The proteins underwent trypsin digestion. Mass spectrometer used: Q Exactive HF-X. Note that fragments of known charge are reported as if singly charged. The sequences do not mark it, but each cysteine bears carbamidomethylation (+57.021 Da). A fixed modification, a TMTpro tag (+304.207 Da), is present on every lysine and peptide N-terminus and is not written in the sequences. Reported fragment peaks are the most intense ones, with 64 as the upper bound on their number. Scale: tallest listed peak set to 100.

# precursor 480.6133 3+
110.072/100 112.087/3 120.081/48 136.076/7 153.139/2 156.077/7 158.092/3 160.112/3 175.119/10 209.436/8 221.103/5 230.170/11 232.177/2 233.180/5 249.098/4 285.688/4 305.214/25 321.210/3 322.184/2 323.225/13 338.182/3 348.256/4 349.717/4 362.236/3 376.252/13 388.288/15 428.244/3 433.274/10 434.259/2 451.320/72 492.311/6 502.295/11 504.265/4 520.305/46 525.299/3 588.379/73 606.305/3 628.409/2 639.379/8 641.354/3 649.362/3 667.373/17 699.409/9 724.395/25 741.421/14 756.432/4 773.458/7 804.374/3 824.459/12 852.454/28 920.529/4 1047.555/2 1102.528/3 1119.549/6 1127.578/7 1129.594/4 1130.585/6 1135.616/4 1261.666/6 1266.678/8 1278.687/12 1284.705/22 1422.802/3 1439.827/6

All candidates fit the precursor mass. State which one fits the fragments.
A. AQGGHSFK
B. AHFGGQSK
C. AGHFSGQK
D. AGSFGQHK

Which one? D, AGSFGQHK. The counts of b and y ions that match are 2 for A, 2 for B, 4 for C and 10 for D.

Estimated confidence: near certain, 99%
Matched peaks: 451.320 is y1 | 588.379 is y2 | 773.458 is y4 | 920.529 is y5 | 376.252 is b1 | 433.274 is b2 | 520.305 is b3 | 667.373 is b4 | 724.395 is b5 | 852.454 is b6 | 699.409 is y3-NH3 | 756.432 is y4-NH3 | 1047.555 is y7-NH3 | 502.295 is b3-H2O | 649.362 is b4-H2O | 348.256 is a1 | 492.311 is a3 | 639.379 is a4 | 824.459 is a6 | 1439.827 is prec | 110.072 is Imm-H | 120.081 is Imm-F | 305.214 is intact tag